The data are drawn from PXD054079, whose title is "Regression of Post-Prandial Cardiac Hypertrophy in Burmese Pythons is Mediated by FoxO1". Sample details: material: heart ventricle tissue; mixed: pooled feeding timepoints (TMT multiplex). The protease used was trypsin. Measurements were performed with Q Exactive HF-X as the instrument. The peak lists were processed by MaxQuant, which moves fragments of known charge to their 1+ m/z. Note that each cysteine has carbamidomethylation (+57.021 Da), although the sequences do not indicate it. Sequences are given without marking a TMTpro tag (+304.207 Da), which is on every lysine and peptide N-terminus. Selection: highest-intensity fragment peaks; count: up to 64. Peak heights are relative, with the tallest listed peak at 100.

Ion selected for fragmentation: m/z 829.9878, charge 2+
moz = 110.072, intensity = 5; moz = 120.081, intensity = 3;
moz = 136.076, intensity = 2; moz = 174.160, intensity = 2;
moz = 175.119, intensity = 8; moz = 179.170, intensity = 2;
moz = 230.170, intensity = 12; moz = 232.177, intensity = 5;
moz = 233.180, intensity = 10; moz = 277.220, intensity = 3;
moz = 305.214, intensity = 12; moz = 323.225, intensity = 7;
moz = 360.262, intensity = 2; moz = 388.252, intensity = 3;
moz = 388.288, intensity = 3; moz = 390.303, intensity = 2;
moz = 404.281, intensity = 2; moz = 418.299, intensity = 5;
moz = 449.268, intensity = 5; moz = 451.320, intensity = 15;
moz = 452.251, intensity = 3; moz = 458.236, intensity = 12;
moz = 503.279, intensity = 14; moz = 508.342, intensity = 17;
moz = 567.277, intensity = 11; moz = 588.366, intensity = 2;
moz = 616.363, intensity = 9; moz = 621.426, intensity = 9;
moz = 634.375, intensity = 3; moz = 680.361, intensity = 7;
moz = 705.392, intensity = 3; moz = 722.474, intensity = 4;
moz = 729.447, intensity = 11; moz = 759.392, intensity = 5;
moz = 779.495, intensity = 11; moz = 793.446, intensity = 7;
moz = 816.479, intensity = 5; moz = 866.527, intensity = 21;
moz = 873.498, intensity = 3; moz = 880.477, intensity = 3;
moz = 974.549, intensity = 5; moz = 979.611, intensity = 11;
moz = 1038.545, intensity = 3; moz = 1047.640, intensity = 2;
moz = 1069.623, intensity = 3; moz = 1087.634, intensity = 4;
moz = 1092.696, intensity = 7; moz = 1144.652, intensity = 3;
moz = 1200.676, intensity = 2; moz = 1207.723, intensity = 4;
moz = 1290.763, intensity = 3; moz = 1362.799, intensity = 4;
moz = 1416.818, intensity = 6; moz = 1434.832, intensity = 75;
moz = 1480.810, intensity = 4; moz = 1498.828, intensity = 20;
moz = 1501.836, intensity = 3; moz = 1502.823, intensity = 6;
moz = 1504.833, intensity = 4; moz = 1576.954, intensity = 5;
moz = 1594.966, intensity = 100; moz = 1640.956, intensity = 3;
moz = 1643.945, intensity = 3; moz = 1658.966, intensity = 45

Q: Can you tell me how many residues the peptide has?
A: 10 residues in total.

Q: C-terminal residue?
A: Lysine (K).

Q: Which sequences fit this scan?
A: {"M(+15.99)DIISGTLGK": "99%"}

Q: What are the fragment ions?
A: y1 at 451.320, y2 at 508.342, y3 at 621.426, y4 at 722.474, y5 at 779.495, y6 at 866.527, y7 at 979.611, y8 at 1092.696, y9 at 1207.723, b1 at 452.251, b2 at 567.277, b3 at 680.361, b4 at 793.446, b5 at 880.477, b7 at 1038.545, b2-CH4SO at 503.279, b3-CH4SO at 616.363, b4-CH4SO at 729.447, b5-CH4SO at 816.479, b6-CH4SO at 873.498, b7-CH4SO at 974.549, b8-CH4SO at 1087.634, b9-CH4SO at 1144.652, prec at 1658.966, whole tag at 305.214

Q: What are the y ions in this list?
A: y1, y2, y3, y4, y5, y6, y7, y8 and y9.